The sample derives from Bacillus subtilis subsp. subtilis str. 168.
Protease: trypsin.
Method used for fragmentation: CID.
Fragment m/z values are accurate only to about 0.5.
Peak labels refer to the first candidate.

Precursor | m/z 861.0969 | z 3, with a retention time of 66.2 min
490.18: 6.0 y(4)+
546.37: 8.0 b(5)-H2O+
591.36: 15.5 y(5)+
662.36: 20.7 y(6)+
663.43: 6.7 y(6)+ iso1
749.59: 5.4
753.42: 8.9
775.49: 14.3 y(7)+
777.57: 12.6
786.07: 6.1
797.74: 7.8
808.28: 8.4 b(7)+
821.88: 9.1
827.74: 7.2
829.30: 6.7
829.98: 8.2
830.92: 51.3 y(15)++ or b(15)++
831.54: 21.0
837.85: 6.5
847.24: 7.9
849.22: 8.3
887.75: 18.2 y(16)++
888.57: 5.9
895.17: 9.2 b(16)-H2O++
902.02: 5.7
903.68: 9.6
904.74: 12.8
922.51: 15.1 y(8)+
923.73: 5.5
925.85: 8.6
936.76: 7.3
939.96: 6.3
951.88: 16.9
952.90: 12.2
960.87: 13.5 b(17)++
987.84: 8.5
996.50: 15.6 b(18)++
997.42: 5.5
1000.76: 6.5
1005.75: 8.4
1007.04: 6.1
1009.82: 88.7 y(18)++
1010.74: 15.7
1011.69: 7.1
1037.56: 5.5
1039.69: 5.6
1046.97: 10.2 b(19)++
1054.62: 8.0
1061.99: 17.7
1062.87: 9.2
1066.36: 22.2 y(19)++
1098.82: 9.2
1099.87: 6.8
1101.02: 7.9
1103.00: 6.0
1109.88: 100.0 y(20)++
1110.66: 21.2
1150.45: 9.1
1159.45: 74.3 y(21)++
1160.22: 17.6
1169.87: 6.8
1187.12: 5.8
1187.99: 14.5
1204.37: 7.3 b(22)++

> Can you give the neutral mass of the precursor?
Subtract 1.00728 from the m/z and multiply the result by 3: 2580.269 Da.

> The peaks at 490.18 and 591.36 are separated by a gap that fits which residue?
The step is 101.18; threonine (T) has residue mass 101.05 and matches it.

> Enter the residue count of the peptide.
23 amino acid residues.

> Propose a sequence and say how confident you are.
TYVSIDEIPDVVKEAFIATEDAR
Reliability: 0.99
Also possible: none close

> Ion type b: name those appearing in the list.
b7, b17, b18, b19 and b22.

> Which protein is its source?
Penicillin-binding protein 1A/1B (ponA, P39793), residues 96 to 118.